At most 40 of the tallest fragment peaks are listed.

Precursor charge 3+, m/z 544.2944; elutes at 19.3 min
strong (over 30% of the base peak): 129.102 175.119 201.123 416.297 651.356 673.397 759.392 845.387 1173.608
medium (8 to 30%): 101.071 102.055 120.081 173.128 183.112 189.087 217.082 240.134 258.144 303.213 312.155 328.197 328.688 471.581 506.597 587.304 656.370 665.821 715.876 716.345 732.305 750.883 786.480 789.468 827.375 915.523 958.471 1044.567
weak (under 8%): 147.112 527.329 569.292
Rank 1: LSEKEEEIQELKR, probability 99%
Modifications: none; Elemental formula: C69H119N19O26; Theoretical neutral mass: 1629.8574 Da; Share of listed intensity explained: 85%; Backbone bonds with an ion: 11 of 12; Measured neutral mass: 1629.861 Da
Ion assignments:
| m/z | ion |
|---|---|
| 101.071 | immonium Q |
| 102.055 | immonium E |
| 173.128 | a2 |
| 175.119 | y1 |
| 183.112 | b2-H2O |
| 189.087 | internal-SE-CO |
| 201.123 | b2 |
| 217.082 | internal-SE |
| 240.134 | internal-EK-H2O |
| 258.144 | internal-EK |
| 303.213 | y2 |
| 312.155 | b3-H2O |
| 328.197 | y5-H2O 2+ |
| 328.688 | y5-NH3 2+ |
| 416.297 | y3 |
| 506.597 | y12 3+ |
| 527.329 | y4-H2O |
| 569.292 | b5-H2O |
| 587.304 | b5 |
| 651.356 | y10 2+ |
| 656.370 | y5-NH3 |
| 673.397 | y5 |
| 715.876 | y11 2+ |
| 716.345 | b6 |
| 750.883 | y12-NH3 2+ |
| 759.392 | y12 2+ |
| 786.480 | y6 |
| 827.375 | b7-H2O |
| 845.387 | b7 |
| 915.523 | y7 |
| 958.471 | b8 |
| 1044.567 | y8 |
| 1173.608 | y9 |

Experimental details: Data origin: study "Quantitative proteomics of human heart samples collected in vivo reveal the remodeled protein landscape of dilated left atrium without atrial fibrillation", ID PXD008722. Sampled organism(s): Homo sapiens. enzyme=trypsin. The spectra come from Q Exactive, and fragmentation was by HCD.